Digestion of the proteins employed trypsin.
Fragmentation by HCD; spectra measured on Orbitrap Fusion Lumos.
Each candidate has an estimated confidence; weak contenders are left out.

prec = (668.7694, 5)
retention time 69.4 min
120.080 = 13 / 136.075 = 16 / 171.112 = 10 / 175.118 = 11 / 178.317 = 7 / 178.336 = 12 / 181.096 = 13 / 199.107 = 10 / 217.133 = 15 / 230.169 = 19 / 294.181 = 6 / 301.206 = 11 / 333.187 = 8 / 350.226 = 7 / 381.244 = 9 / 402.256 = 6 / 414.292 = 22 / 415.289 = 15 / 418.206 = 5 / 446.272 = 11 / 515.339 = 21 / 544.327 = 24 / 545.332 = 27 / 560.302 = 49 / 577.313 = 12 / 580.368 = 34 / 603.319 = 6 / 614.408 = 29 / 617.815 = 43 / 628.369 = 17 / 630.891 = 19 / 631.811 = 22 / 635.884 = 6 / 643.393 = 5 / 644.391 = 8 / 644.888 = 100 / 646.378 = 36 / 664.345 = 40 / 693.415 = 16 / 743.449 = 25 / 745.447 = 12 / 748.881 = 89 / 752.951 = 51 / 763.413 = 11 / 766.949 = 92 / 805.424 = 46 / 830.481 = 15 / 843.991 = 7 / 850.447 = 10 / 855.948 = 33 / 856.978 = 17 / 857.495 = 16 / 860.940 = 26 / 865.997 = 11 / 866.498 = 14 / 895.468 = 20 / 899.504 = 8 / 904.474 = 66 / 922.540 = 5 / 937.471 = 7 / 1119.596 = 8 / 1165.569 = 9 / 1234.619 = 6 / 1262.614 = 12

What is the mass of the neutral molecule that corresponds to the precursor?
With 1.00728 as the proton mass, (m/z − 1.00728) × 5 = 3338.811 Da.

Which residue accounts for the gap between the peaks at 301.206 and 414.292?
Difference 113.086, in line with leucine or isoleucine (L/I) (residue mass 113.084).

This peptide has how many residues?
23 amino acid residues.

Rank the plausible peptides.
[+229.1629]-ALMTVGK[+229.1629]EPFPTIYVDSQK[+229.1629]ENER (very high)

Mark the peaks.
175.118 = y1, 418.206 = y3, 1119.596 = y7, 560.302 = y7++, 1234.619 = y8, 617.815 = y8++, 748.881 = y10++, 805.424 = y11++, 855.948 = y12++, 904.474 = y13++, 603.319 = y13+++, 301.206 = b1, 414.292 = b2, 545.332 = b3, 646.378 = b4, 745.447 = b5, 580.368 = b7++, 644.888 = b8++, 693.415 = b9++, 766.949 = b10++, 865.997 = b12++, 922.540 = b13++, 895.468 = y13-H2O++, 628.369 = b4-H2O, 635.884 = b8-H2O++, 171.112 = internal-PT-CO, 181.096 = internal-PT-H2O, 199.107 = internal-PT, 415.289 = internal-GK[+229.1629], 544.327 = internal-GK[+229.1629]E, 120.080 = imm. F, 136.075 = imm. Y, 230.169 = intact tag, 866.498 = b12++ M+1

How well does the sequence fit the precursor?
Calculated m/z: 668.7703; error: -1.4 ppm.

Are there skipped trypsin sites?
Yes, 2; the enzyme did not cut after K7 and K19.

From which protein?
Asparagine--tRNA ligase, cytoplasmic (NARS1, O43776), residues 32 to 54.